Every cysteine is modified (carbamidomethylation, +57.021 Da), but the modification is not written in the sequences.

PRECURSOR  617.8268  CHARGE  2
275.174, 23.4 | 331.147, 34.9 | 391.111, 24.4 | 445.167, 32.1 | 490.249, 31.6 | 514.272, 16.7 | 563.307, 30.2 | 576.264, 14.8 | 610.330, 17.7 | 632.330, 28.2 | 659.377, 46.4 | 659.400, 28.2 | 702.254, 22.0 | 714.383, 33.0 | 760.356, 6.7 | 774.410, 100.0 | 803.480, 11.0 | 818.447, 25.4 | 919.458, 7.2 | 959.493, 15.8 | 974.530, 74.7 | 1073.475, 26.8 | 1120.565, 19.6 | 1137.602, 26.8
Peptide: PYSIDKLQDR (fair, 80%)
Neutral mass: 1233.639 Da
Peak assignments: b5 576.264; y5 659.377; y6 774.410; y8 974.530; y9-NH3 1120.565; y9 1137.602

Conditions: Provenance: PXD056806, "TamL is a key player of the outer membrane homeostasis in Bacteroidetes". The biological material was derived from Flavobacterium johnsoniae. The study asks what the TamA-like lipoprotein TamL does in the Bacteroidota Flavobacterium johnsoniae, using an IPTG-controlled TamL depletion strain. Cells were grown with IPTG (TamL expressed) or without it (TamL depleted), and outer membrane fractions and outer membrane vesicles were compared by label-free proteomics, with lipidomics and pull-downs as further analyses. Sample conditions: medium: CYE medium. Proteins were proteolysed with trypsin. Data acquired on timsTOF Pro.